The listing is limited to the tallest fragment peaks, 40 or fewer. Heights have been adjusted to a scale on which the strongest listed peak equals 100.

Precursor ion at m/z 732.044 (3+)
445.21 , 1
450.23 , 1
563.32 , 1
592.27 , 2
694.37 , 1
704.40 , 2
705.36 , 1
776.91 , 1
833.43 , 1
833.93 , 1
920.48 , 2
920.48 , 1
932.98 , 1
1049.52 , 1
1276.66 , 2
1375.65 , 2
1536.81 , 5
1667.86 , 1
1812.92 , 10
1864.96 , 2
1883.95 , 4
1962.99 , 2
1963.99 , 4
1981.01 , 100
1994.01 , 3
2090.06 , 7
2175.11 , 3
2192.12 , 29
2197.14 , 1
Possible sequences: {"NVPAFEFLNLENDKISTSR": 0.99}
PTMs: none
Backbone bonds with an ion: 10 of 18
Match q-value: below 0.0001
Taxon: Chryseobacterium nematophagum
Neutral mass: 2193.110 Da
Residues the ladder does not order: N1-V2, F7-L8, N9-L10, N12-K14, S16-R19
Marked peaks:
- internal PAFE, 445.21
- y4, 450.23
- y5, 563.32
- internal PAFEF, 592.27
- internal PAFEFL, 705.36
- y14(2+), 833.43
- y14(2+) isotope, 833.93
- y8, 920.48
- y9, 1049.52
- y11, 1276.66
- y13, 1536.81
- y15, 1812.92
- y16, 1883.95
- y17-H2O, 1962.99
- y17-NH3, 1963.99
- y17, 1981.01

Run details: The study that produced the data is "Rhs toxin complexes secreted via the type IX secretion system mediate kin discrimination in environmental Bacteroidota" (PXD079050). The sample comes from Chryseobacterium nematophagum. Sample conditions: material: culture supernatant (secreted proteins); time: overnight culture; extract: TCA precipitation. The peptides result from digestion with trypsin. Which instrument? timsTOF HT.